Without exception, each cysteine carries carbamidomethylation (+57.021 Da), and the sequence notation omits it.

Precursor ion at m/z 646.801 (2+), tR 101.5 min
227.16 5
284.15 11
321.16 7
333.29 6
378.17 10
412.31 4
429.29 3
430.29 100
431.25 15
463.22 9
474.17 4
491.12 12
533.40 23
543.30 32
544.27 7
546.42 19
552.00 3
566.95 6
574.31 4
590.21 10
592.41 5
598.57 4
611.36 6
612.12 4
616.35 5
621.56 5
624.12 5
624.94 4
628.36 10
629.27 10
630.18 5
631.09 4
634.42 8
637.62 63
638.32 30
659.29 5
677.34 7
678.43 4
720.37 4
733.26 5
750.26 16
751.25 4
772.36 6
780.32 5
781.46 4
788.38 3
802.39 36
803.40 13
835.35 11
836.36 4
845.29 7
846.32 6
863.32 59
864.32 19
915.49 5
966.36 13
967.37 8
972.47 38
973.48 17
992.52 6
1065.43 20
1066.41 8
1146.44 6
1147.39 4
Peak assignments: y2 333.29 | y3 430.29 | y4 543.30 | y6 802.39 | y7 915.49 | y8 972.47 | y9 2+ 566.95 | b2 321.16 | b3 378.17 | b4 491.12 | b6 750.26 | b7 863.32 | b9 1146.44 | b7-H2O 845.29 | a4 463.22 | a7 835.35 | p-H2O 2+ 637.62 | y3 iso1 431.25 | y4 iso1 544.27 | b6 iso1 751.25 | y6 iso1 803.40 | b7 iso1 864.32 | y8 iso1 973.48 | b9 iso1 1147.39
First choice: CCGLCVLPWK - 99%
PTMs: only the fixed ones | Formula: C56H89N15O14S3 | Cleavages seen: 8 of 9 | Neutral mass: 1291.587 Da | Residues the ladder does not order: C5-V6

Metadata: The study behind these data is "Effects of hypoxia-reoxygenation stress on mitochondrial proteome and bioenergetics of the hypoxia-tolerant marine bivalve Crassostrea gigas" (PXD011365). The sample analysed here came from Magallana gigas. Sample conditions: material: gill mitochondria; extract: phosphoprotein-enriched mitochondrial proteins. Enzyme: trypsin. Fragment ions were generated by CID. Fragment masses are of low resolution, good to about 0.5 m/z.